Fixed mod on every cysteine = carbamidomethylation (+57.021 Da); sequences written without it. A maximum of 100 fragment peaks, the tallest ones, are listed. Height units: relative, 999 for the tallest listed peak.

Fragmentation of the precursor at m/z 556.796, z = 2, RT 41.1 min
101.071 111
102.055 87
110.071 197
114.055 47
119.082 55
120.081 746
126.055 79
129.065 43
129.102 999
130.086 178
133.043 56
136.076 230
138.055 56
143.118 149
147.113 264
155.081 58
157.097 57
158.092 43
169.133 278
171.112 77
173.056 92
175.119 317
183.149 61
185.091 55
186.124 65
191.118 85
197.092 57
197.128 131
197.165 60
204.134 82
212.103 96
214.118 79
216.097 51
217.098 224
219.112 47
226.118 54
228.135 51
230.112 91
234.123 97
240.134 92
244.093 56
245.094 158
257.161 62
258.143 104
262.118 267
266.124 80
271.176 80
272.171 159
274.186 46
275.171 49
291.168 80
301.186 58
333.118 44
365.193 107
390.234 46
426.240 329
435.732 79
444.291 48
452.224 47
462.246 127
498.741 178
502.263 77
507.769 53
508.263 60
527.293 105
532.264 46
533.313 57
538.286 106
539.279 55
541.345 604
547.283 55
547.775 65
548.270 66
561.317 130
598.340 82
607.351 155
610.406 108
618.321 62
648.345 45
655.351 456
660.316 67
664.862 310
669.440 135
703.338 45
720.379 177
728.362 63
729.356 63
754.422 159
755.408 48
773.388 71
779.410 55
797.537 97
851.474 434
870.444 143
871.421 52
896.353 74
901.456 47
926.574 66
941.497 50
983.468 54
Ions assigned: 147.113 y(1) | 204.134 y(2) | 291.168 y(3) | 390.234 y(4) | 527.293 y(5) | 655.351 y(7) | 754.422 y(8) | 851.474 y(9) | 426.240 y(9)^2 | 262.118 b(2) | 129.102 y(1)-18 | 130.086 y(1)-17 | 186.124 y(2)-18 | 245.094 b(2)-17 | 234.123 a(2) | 228.135 internal-VGA | 266.124 internal-GAH | 365.193 internal-VGAH | 462.246 internal-PVGAH | 561.317 internal-PVGAHV | 110.071 imm. H | 120.081 imm. F
Putative IDs:
  FNPVGAHVSGK | 0.99
Monoisotopic mass: 1111.5774 Da
Explained intensity: 41%
Observed mass: 1111.577 Da
Termini: one end was not made by the enzyme

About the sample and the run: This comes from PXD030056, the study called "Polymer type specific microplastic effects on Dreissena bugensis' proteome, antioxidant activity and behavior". Taxon: Dreissena rostriformis bugensis. The sample: material: digestive gland. The protein sample was treated with trypsin for digestion. Recorded on Q Exactive HF-X.